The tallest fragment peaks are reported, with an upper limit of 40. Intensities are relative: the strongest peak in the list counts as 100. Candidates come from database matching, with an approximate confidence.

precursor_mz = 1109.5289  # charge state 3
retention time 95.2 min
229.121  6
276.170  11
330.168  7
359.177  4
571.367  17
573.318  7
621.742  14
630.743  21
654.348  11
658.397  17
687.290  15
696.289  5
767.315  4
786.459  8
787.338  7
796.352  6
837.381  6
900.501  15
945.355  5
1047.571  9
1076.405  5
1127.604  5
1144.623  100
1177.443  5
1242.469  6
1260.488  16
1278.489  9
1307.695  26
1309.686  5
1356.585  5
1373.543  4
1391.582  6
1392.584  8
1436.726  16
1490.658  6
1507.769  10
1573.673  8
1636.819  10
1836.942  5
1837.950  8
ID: C[Pyro-carbamidomethyl]KPEDTAC[Carbamidomethyl]MTTLVTVEAEYPFNQSPVVTR
How sure: favoured
Precursor neutral mass: 3325.565 Da
Explained peaks:
276.170 y_2
571.367 y_5
658.397 y_6
786.459 y_7
900.501 y_8
1047.571 y_9
1144.623 y_10
1307.695 y_11
654.348 y_11^2
1436.726 y_12
1507.769 y_13
1636.819 y_14
1836.942 y_16
945.355 b_8
1076.405 b_9
1177.443 b_10
1278.489 b_11
1391.582 b_12
696.289 b_12^2
1490.658 b_13
796.352 b_14^2
1127.604 y_10-NH3
767.315 b_7-H2O
1260.488 b_11-H2O
630.743 b_11-H2O^2
687.290 b_12-H2O^2
1573.673 b_14-H2O
787.338 b_14-H2O^2
837.381 b_15-NH3^2
229.121 internal-VE
330.168 internal-TVE
359.177 internal-PFN
1392.584 b_12+i
1837.950 y_16+i

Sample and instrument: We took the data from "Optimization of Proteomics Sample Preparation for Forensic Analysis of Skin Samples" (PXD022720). Material from Homo sapiens was analysed. Conditions of this sample: material: epidermal skin (pooled from donors); extract: ProteaseMAX surfactant; time: 16 h trypsin digestion; digestion temperature: 37 °C. Digestion was done with trypsin. Instrument of acquisition: Q Exactive.